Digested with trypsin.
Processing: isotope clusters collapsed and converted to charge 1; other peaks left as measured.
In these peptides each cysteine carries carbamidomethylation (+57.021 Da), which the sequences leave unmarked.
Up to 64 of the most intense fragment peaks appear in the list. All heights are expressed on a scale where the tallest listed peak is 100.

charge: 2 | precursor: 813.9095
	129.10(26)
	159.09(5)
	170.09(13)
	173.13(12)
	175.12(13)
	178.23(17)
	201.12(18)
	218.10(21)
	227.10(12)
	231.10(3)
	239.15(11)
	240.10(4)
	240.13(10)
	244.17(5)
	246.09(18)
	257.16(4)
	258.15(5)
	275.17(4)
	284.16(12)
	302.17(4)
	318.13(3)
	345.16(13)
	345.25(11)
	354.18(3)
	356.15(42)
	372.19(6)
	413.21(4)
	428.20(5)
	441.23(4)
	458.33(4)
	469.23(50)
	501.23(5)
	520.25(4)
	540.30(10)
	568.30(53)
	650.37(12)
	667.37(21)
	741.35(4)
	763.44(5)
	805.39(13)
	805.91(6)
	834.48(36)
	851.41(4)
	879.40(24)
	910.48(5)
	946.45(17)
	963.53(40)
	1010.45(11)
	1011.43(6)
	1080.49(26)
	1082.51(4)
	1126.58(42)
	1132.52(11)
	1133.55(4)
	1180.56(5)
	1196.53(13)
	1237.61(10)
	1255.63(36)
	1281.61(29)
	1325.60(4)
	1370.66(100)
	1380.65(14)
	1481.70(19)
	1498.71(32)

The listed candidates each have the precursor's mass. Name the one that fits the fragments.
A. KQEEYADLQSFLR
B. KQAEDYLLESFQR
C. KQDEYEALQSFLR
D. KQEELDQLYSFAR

C - KQDEYEALQSFLR.

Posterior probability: 99%
Labelled peaks: y(1) = 175.12; y(5) = 650.37; y(6) = 763.44; y(7) = 834.48; y(8) = 963.53; y(9) = 1126.58; y(10) = 1255.63; y(11) = 1370.66; y(12) = 1498.71; b(2) = 257.16; b(3) = 372.19; b(4) = 501.23; y(10)-H2O = 1237.61; y(12)-NH3 = 1481.70; y(12)-NH3++ = 741.35; b(2)-H2O = 239.15; b(2)-NH3 = 240.13; b(3)-H2O = 354.18; precursor-NH3++ = 805.39